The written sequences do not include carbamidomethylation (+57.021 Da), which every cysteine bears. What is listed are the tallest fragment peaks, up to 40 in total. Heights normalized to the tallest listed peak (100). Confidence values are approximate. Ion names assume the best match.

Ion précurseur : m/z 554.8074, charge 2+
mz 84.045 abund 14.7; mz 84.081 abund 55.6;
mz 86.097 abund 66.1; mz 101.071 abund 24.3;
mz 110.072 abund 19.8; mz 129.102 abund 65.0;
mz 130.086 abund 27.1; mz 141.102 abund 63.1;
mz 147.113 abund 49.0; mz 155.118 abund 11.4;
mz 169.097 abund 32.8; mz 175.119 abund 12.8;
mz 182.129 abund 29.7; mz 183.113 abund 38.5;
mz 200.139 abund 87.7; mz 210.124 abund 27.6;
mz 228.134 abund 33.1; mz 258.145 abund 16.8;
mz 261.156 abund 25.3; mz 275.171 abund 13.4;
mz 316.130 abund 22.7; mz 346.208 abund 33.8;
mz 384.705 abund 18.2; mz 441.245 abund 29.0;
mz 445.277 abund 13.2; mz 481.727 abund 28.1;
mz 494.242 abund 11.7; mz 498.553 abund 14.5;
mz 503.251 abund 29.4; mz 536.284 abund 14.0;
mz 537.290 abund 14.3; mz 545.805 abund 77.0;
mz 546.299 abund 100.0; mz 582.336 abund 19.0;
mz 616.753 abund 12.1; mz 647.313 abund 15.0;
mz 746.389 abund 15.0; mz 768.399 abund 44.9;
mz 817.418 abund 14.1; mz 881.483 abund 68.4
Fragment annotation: no ion series assigned
Rank 1: unidentified
Measured neutral mass: 1107.600 Da

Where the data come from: Source organism: Methylocystis hydrogenophila. Proteolytic enzyme: trypsin. Which instrument? Q Exactive.